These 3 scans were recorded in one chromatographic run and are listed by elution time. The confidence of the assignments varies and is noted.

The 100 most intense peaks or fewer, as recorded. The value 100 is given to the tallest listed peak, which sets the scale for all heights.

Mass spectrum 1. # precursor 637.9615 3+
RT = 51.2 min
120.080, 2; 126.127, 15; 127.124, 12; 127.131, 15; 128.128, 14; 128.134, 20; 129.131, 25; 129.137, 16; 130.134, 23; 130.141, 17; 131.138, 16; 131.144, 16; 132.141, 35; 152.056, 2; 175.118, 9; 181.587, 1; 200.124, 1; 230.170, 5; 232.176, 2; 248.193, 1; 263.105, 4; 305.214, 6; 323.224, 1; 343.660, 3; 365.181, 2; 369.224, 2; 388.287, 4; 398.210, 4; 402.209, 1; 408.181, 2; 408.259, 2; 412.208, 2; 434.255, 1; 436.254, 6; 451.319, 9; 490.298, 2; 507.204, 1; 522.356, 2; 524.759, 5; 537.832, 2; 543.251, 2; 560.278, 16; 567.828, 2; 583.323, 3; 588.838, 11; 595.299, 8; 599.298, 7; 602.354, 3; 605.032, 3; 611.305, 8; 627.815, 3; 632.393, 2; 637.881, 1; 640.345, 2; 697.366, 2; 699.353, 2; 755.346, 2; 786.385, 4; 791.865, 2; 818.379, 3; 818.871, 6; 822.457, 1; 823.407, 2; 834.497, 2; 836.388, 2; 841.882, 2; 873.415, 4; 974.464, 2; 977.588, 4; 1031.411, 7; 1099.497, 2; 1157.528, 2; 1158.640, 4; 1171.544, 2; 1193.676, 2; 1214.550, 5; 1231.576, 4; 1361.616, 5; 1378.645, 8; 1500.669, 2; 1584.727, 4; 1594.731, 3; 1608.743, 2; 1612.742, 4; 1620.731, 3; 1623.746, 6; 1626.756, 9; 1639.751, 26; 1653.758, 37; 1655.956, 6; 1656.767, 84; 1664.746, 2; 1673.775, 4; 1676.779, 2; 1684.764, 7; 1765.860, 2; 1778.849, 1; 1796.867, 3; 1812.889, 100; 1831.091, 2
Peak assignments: 120.080 (imm(F)), 126.127 (tag reporter), 127.124 (tag reporter), 127.131 (tag reporter), 128.128 (tag reporter), 128.134 (tag reporter), 129.131 (tag reporter), 129.137 (tag reporter), 130.134 (tag reporter), 130.141 (tag reporter), 131.138 (tag reporter), 131.144 (tag reporter), 132.141 (tag reporter), 175.118 (y1), 305.214 (tag ion), 402.209 (y7 2+), 408.259 (a1), 436.254 (b1), 524.759 (y10 2+), 543.251 (y5-NH3), 560.278 (y5), 583.323 (b2), 627.815 (b10-H3PO4 2+), 640.345 (b3), 697.366 (b4), 699.353 (y6-NH3), 786.385 (y7-NH3), 823.407 (b6-H3PO4), 873.415 (y8-NH3), 974.464 (y9-NH3), 1231.576 (y13-H3PO4), 1378.645 (y14-H3PO4)
Interpretation: (+304.21)-MFGGS(+79.97)GTSSRPSSNR
How sure: 99%
Share of listed intensity explained: 40%

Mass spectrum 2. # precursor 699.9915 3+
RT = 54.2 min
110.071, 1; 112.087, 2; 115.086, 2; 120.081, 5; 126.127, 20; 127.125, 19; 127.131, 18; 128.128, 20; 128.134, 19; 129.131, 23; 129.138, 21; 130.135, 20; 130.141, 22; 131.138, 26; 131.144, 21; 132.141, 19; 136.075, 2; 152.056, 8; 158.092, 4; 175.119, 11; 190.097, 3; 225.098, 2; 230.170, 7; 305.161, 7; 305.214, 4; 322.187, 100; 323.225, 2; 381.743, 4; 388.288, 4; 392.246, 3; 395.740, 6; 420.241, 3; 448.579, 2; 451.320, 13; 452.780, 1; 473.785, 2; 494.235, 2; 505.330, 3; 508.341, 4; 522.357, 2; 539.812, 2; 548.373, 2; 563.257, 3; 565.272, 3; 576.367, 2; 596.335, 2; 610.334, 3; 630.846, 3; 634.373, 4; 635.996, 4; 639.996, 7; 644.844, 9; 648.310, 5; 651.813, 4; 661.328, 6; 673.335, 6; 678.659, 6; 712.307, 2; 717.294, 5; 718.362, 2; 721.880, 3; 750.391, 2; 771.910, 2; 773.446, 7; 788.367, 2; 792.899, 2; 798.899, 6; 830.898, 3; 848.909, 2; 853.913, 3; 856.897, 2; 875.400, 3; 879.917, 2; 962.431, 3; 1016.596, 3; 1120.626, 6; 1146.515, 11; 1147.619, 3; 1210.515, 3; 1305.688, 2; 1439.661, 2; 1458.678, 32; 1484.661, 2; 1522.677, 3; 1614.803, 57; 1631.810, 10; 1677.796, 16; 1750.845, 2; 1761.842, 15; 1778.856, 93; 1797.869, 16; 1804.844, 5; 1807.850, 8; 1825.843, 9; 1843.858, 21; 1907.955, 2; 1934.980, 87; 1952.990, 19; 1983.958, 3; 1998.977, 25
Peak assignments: 112.087 (imm(R-NH3)), 120.081 (imm(F)), 126.127 (tag reporter), 127.125 (tag reporter), 127.131 (tag reporter), 128.128 (tag reporter), 128.134 (tag reporter), 129.131 (tag reporter), 129.138 (tag reporter), 130.135 (tag reporter), 130.141 (tag reporter), 131.138 (tag reporter), 131.144 (tag reporter), 132.141 (tag reporter), 158.092 (y1-NH3), 175.119 (y1), 305.161 (y2-NH3), 305.214 (tag ion), 322.187 (y2), 392.246 (b1), 395.740 (b4 2+), 494.235 (y4), 505.330 (b2), 565.272 (y5), 634.373 (b3), 644.844 (b10-H3PO4 2+), 648.310 (y6-CH4SO), 678.659 (p-CH4SO 3+), 712.307 (y6), 718.362 (b11-H3PO4 2+), 773.446 (b4-NH3), 962.431 (b15 2+), 1210.515 (y12-H3PO4)
Interpretation: (+304.21)-SLERPSS(+79.97)SASM(+15.99)AGDFR
How sure: 45%
Alternatives: (+304.21)-SLERPSSSAS(+79.97)M(+15.99)AGDFR 25%; (+304.21)-SLERPS(+79.97)SSASM(+15.99)AGDFR 20%
These differ only in where the modification sits.

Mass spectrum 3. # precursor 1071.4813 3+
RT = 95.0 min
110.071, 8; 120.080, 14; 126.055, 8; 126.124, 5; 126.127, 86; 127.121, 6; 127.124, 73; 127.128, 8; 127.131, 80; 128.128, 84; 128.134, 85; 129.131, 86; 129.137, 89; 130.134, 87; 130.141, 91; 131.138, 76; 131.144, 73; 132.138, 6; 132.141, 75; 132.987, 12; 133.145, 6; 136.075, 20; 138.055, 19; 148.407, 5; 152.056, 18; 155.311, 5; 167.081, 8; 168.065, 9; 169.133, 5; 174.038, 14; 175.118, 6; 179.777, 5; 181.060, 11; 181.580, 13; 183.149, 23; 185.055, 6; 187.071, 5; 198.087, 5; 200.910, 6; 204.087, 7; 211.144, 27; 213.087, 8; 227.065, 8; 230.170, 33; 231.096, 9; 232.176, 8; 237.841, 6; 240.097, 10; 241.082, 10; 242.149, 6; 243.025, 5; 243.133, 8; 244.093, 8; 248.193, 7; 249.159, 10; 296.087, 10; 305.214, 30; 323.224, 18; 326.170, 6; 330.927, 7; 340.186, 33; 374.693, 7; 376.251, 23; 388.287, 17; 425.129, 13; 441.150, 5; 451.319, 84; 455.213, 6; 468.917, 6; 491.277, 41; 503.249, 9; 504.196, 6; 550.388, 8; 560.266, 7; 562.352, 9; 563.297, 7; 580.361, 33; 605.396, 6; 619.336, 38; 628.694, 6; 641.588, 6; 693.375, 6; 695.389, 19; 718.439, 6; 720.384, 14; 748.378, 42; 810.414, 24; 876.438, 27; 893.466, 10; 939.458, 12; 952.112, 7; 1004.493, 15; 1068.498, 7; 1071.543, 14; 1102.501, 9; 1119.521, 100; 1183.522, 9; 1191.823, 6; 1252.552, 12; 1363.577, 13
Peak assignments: 126.124 (tag reporter), 126.127 (tag reporter), 127.121 (tag reporter), 127.124 (tag reporter), 127.128 (tag reporter), 127.131 (tag reporter), 128.128 (tag reporter), 128.134 (tag reporter), 129.131 (tag reporter), 129.137 (tag reporter), 130.134 (tag reporter), 130.141 (tag reporter), 131.138 (tag reporter), 131.144 (tag reporter), 132.138 (tag reporter), 132.141 (tag reporter), 133.145 (tag reporter), 136.075 (imm(Y)), 183.149 (internal PL-CO), 211.144 (internal PL), 213.087 (internal DP), 242.149 (internal LQ), 243.133 (internal LE), 244.093 (internal DQ), 305.214 (tag ion), 326.170 (internal DPL), 340.186 (internal PLE), 376.251 (b1), 451.319 (y1), 455.213 (internal DPLE), 491.277 (b2), 503.249 (internal PLEY), 562.352 (y2-H2O), 580.361 (y2), 619.336 (b3), 695.389 (y3), 720.384 (a4), 748.378 (b4), 810.414 (y4), 876.438 (b5), 939.458 (y5), 1004.493 (b6), 1068.498 (y6), 1102.501 (b7-NH3), 1119.521 (b7), 1183.522 (y7), 1252.552 (y8-H3PO4)
Interpretation: (+304.21)-ADQEQQDPLEYLQS(+79.97)DEEDDEK(+304.21)
How sure: 98%
Share of listed intensity explained: 78%

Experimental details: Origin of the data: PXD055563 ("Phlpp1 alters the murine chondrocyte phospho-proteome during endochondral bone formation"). Derived from Mus musculus. Sample details: material: chondrocytes; extract: phosphopeptide enriched (Fe-NTA); fraction: 03. Protease: trypsin. MS instrument: Orbitrap Fusion Lumos.